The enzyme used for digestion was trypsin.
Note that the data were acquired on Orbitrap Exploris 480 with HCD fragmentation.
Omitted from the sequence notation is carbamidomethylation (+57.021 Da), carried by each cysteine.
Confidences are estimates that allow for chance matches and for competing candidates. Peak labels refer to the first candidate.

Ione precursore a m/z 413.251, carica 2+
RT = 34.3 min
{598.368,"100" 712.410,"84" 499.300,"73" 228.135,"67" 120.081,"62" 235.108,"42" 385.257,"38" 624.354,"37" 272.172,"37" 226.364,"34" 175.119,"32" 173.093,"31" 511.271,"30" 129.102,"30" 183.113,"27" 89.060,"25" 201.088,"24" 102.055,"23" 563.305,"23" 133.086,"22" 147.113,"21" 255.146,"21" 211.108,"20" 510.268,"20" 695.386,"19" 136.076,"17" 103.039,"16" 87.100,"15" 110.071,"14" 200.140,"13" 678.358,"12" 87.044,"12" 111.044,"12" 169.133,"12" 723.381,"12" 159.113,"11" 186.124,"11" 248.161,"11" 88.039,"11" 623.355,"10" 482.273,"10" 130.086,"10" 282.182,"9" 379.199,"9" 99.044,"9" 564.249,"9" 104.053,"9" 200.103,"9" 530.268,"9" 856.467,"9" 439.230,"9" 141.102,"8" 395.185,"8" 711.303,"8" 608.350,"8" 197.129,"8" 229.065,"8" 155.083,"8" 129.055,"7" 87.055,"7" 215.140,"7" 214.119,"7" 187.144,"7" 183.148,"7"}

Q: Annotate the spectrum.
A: y1 +R (175.12) | y2 +P (272.17) | y3 +L (385.26) | y4 +N (499.30) | y5 +V (598.37) | y6 +N (712.41) | b2 +LN (228.14) | y2-NH3 (255.15) | y4-NH3 (482.27) | y6-NH3 (695.39) | b2-NH3 (211.11) | a2 (200.14) | Imm-N (87.06)

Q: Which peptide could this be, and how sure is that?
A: LNVNLPR (secure, 99%)